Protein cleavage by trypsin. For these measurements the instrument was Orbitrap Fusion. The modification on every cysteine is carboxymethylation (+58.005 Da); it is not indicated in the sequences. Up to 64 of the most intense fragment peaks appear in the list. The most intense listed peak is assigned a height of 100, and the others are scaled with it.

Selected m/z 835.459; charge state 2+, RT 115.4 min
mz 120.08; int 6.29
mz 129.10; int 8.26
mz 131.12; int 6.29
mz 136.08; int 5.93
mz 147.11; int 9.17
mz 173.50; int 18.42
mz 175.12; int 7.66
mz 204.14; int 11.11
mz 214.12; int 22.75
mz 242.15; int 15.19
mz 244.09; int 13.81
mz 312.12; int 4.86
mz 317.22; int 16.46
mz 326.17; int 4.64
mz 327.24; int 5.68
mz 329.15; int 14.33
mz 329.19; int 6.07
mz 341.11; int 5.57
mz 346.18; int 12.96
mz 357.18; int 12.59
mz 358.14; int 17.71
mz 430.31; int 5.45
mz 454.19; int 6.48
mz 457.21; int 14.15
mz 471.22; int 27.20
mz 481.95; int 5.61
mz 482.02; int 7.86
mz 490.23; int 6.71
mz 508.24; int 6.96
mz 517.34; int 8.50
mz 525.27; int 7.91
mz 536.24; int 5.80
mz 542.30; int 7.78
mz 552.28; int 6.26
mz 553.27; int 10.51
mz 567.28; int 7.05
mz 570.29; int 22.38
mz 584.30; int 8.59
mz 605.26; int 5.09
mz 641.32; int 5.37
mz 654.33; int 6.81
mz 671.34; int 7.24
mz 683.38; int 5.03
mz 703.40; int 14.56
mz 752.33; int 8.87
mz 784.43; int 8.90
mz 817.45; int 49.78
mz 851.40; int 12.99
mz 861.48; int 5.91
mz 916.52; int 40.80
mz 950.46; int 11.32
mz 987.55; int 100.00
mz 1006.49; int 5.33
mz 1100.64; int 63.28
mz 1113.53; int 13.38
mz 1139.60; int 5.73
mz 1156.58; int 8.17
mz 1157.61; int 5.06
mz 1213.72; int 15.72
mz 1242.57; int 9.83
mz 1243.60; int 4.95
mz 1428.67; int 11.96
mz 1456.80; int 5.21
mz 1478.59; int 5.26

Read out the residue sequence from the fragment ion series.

At charge 2+, a precursor m/z of 835.459 gives a neutral mass of 1668.903 Da.

Take water plus a proton (19.018) as the start and read the y series from the C-terminus:
y1 147.11: +128.09 = K
y2 204.14: +57.03 = G
y3 317.22: +113.08 = L/I
y4 430.31: +113.09 = L/I
y5 517.34: +87.03 = S
y? 703.40: +186.06 = a gap, perhaps W, or A + D, or E + G
y? 817.45: +114.05 = N
y? 916.52: +99.07 = V
y? 987.55: +71.03 = A
y? 1100.64: +113.09 = L/I
y? 1213.72: +113.08 = L/I
y? 1456.80: +243.08 = a gap, perhaps D + Q, or E + N
Beyond the last y ion, up to the whole peptide (MH+): 213.11 = a gap, perhaps G + R, or N + V

In the b series, reading runs from the N-terminus and begins at a proton (1.007):
b2 214.12: +213.11 = a gap, perhaps G + R, or N + V
b3 329.15: +115.03 = D
b4 457.21: +128.06 = Q
b5 570.29: +113.08 = L/I
b6 683.38: +113.09 = L/I

These steps get as far as [gap 213.11]DQLLAVN[gap 186.06]SLLGK, leaving the gaps open. Leu and Ile weigh the same, so both are written L.

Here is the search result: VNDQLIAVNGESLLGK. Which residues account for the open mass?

- VN: calculated 213.111, observed 213.11
- GE: calculated 186.064, observed 186.06
Peptide mass: 1668.905 Da (calculated).

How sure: confident
Fragment ions: 987.55: y10 | 1100.64: y11 | 817.45: y8 | 916.52: y9 | 471.22: internal NDQL | 214.12: b2 | 570.29: b5 | 358.14: internal NDQ | 317.22: y3 | 1213.72: y12 | 242.15: internal QL | 703.40: y7 | 329.15: b3 | 457.21: b4 | 244.09: internal DQ | 357.18: internal DQL | 204.14: y2 | 553.27: b5-NH3 | 147.11: y1 | 517.34: y5 | 129.10: y1-H2O | 542.30: a5 | 552.28: b5-H2O | 430.31: y4 | 1456.80: y14 | 683.38: b6 | 312.12: b3-NH3